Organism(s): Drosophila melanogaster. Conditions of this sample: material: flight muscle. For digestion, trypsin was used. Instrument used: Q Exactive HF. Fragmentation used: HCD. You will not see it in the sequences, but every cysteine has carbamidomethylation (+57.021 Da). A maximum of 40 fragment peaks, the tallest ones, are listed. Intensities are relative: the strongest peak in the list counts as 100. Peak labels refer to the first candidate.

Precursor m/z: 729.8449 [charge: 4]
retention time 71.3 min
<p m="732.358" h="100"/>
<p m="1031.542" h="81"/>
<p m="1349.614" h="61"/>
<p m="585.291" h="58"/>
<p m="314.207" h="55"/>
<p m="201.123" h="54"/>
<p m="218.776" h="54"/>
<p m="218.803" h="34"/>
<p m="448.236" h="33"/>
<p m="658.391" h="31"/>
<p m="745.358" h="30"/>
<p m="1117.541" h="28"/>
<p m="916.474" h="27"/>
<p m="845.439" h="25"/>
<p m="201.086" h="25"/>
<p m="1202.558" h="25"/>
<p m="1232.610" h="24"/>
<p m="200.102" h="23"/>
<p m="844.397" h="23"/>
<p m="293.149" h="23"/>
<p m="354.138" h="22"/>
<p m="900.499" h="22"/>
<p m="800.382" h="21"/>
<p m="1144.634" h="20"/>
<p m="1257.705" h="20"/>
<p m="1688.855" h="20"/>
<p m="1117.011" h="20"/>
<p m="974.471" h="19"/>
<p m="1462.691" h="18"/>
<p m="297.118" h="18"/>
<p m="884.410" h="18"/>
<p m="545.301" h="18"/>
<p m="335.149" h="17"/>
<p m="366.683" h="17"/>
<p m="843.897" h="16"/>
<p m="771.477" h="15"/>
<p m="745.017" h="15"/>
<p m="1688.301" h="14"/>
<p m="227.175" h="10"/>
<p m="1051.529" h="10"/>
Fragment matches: 335.149 (y2); 448.236 (y3); 585.291 (y4); 293.149 (y4++); 732.358 (y5); 366.683 (y5++); 845.439 (y6); 916.474 (y7); 1349.614 (y11); 1462.691 (y12); 800.382 (y13++); 843.897 (y14++); 1117.011 (y19++); 745.017 (y19+++); 844.397 (y22+++); 200.102 (b3); 201.086 (int(AE)); 201.123 (int(LS)); 745.358 (y19+++ 13C)
ID: GAAEGQGLGNDFLSHISACDAIFHLCR
Estimated confidence: 0.99
PTMs: only the fixed ones | Elemental formula: C124H190N38O40S2 | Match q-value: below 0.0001